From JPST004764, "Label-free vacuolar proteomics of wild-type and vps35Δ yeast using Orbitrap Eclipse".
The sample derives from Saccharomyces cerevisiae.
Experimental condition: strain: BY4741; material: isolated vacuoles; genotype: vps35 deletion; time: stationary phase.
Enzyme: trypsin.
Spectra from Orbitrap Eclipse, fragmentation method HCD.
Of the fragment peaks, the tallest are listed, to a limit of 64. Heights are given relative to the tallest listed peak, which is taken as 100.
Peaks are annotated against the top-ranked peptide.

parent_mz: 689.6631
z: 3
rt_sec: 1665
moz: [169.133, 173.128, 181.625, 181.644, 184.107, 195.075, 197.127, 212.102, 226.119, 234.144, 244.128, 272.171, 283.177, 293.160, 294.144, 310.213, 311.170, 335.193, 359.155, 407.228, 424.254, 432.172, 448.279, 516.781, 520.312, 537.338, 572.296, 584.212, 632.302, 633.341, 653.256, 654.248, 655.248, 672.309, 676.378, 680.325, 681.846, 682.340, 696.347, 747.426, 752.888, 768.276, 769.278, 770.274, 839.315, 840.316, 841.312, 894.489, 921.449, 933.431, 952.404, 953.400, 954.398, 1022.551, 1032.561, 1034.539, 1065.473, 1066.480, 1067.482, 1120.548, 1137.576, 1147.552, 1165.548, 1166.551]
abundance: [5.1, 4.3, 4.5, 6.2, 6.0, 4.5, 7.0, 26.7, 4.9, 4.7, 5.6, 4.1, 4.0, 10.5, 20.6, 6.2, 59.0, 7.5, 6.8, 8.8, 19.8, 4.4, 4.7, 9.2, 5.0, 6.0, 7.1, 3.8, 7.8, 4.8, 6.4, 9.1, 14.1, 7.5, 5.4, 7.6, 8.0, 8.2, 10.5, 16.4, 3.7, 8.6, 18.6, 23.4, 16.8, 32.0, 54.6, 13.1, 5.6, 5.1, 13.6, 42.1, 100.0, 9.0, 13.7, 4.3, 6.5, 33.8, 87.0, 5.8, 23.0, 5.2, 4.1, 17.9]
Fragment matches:
- y2 +PR, 272.171
- y6, 747.426
- y9 +PTS, 1032.561
- y9 2+, 516.781
- y12 2+ +TEE, 696.347
- y13 2+ +I, 752.888
- b4, 432.172
- y5-NH3, 633.341
- y10-H2O 2+, 572.296
What it could be: {"TTNDMITEEPTSPHQIPR": "moderate, 80%", "none of these": "very low, 20%"}
Observed mass: 2065.967 Da